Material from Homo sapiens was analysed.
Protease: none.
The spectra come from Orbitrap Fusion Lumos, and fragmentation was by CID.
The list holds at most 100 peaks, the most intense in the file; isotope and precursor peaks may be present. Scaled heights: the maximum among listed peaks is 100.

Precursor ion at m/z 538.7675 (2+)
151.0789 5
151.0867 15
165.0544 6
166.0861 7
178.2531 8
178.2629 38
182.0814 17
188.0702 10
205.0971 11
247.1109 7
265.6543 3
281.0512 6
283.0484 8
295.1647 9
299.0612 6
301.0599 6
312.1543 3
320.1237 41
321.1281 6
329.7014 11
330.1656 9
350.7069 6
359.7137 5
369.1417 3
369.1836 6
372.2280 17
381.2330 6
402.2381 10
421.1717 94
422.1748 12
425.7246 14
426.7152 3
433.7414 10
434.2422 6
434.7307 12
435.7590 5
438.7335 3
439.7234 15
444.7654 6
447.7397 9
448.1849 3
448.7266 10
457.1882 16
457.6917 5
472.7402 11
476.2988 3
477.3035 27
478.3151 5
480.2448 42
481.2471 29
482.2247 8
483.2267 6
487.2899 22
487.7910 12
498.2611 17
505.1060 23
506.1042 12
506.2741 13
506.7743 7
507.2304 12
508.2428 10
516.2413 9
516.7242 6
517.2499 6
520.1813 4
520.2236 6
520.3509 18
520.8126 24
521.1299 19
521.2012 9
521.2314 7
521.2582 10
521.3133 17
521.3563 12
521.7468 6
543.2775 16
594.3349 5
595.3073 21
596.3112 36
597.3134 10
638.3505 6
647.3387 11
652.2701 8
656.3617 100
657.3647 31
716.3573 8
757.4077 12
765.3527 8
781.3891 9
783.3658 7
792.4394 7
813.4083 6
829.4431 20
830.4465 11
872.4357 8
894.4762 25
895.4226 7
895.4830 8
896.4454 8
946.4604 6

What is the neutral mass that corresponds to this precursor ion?
1075.520 Da [(m/z − 1.00728) × 2].

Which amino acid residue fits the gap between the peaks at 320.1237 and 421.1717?
Between the peaks lies a gap of 101.0480, matching threonine (T), for which the residue mass is 101.0477.

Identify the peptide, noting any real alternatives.
AETQILTDW
Match confidence: 99%

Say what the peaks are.
y1: 205.0971
int LTD-H2O: 312.1543
y2: 320.1237
y2 iso1: 321.1281
int LTD: 330.1656
y3: 421.1717
y3 iso1: 422.1748
y4-H2O: 516.2413
b5: 543.2775
b6-H2O: 638.3505
y5: 647.3387
b6: 656.3617
b6 iso1: 657.3647
b7: 757.4077
b8: 872.4357